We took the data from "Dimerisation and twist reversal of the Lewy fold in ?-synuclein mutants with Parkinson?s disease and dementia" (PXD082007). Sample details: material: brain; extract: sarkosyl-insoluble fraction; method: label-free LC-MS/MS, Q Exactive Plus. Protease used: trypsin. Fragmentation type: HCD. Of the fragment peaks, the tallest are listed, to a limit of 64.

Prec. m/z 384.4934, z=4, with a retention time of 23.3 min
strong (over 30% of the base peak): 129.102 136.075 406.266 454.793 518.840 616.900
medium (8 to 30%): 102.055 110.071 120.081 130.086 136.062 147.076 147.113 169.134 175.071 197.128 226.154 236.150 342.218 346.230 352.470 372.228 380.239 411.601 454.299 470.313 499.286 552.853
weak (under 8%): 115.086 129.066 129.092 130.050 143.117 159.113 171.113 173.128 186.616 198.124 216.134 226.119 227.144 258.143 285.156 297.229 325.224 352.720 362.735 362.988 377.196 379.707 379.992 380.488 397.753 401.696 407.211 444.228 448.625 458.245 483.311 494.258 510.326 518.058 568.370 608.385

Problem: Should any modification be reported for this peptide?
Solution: None to report.

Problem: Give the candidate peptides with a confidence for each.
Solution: SSKPVPKPRVGVRK
Confidence: secure, 99%
Other contenders: none

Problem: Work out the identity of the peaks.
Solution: 147.113 [y_1 +K], 406.266 [y_7^2+], 470.313 [y_8^2+ +K], 518.840 [y_9^2+ +P], 346.230 [y_9^3+], 568.370 [y_10^2+ +V], 616.900 [y_11^2+ +P], 411.601 [y_11^3+], 454.299 [y_12^3+ +K], 483.311 [y_13^3+ +S], 362.735 [y_13^4+], 175.071 [b_2 +SS], 499.286 [b_5 +KPV], 129.102 [y_1-18], 130.086 [y_1-17], 397.753 [y_7-17^2+], 510.326 [y_9-17^2+], 608.385 [y_11-17^2+], 285.156 [b_3-18], 147.076 [a_2], 379.992 [parent-18^4+], 380.239 [parent-17^4+], 169.134 [internal PV-28], 197.128 [internal PV], 198.124 [internal SK-18], 216.134 [internal SK], 226.154 [internal KP], 325.224 [internal KPV], 362.988 [y_13^4+ M+1], 380.488 [parent-17^4+ M+1]